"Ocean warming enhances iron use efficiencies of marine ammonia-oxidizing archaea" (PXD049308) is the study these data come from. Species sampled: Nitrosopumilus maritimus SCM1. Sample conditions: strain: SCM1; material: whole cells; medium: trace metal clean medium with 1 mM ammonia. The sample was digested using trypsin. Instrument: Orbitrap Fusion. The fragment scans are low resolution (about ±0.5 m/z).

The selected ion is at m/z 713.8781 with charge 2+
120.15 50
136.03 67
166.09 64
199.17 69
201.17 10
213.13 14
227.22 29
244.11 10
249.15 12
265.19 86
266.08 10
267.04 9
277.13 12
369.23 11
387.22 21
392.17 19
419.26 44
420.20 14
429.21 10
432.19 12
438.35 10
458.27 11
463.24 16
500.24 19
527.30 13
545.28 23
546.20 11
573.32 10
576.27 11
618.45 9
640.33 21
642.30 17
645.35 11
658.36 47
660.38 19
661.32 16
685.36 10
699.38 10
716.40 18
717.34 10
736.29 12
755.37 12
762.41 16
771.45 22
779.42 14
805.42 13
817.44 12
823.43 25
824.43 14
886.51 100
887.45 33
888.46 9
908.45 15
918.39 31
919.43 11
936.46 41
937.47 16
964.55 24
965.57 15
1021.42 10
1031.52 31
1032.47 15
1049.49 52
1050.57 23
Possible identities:
- LISDASALDYIVF - high
PTMs: none | Calculated monoisotopic mass: 1425.7391 Da | Explained intensity: 51% | Bond coverage: 9 of 12 | Precursor neutral mass: 1425.742 Da
Peak labels:
mz,ion
120.15,imm. F
136.03,imm. Y
166.09,y_1+
199.17,a_2+
227.22,b_2+
265.19,y_2+
429.21,b_4+
500.24,b_5+
640.33,b_7-H2O+
658.36,b_7+
771.45,b_8+
886.51,b_9+
887.45,b_9+ 13C
1031.52,b_10-H2O+
1032.47,b_10-H2O+ 13C
1049.49,b_10+
1050.57,b_10+ 13C